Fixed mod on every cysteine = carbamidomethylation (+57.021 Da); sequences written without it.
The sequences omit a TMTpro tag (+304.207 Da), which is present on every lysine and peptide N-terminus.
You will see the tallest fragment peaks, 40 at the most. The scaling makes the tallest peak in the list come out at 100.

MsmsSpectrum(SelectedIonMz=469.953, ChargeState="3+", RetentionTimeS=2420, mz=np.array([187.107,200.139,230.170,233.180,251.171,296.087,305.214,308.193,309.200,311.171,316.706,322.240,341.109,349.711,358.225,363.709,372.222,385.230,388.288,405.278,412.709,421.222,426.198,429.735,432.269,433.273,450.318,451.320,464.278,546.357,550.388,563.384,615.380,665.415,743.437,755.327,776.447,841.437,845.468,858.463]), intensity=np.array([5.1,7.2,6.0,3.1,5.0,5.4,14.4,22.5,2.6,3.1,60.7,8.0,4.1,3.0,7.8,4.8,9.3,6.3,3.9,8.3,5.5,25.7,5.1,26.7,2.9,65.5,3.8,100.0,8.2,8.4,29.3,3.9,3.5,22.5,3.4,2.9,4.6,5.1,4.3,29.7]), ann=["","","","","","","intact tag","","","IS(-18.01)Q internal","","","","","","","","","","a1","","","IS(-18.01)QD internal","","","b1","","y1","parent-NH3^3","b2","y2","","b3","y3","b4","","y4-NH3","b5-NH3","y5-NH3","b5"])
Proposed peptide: QIS(-18.01)QDVK, probability 0.90
Matched intensity: 57%
Backbone bonds with an ion: 6 of 6
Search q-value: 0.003
Source protein: AMP deaminase 2 (AMPD2, Q01433)
Position in protein: 112-118
Neutral mass: 1406.837 Da

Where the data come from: Species of origin: Homo sapiens. Sample conditions: run type: fraction series; extract: Fe-NTA phosphopeptide enrichment; fraction: 16. Proteins were proteolysed with trypsin. The instrument in this experiment was Orbitrap Ascend; ions were fragmented by HCD.